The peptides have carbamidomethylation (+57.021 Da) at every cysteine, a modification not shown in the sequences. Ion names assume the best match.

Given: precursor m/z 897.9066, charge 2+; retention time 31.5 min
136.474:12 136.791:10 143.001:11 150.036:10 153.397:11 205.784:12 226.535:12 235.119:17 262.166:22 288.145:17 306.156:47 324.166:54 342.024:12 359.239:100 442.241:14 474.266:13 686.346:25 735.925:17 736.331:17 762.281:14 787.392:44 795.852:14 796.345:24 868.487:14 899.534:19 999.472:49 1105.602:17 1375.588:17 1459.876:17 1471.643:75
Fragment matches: 359.239 [y3+], 474.266 [y4+], 686.346 [y6+], 787.392 [y7+], 999.472 [y9+], 1471.643 [y13+], 736.331 [y13++], 324.166 [b3+], 796.345 [b7+], 795.852 [y14-H2O++], 306.156 [b3-H2O+], 235.119 [internal HP]
Assignment: VSHPSCQPDTPDDLRA (0.90)
Calculated mass: 1793.8003 Da
Precursor error: -0.9 ppm
Intensity explained: 65%
Bond coverage: 6 of 15
Neutral mass: 1793.799 Da
Residues the ladder does not order: V1-H3, P4-Q7, P8-D9, P11-D12, L14-A16

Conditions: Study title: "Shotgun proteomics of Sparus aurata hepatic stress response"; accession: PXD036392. The specimen is from Sparus aurata. The sample: material: liver; trial: hypoxia; time: 48 h. The proteins were cleaved with trypsin. Data acquired on Q Exactive.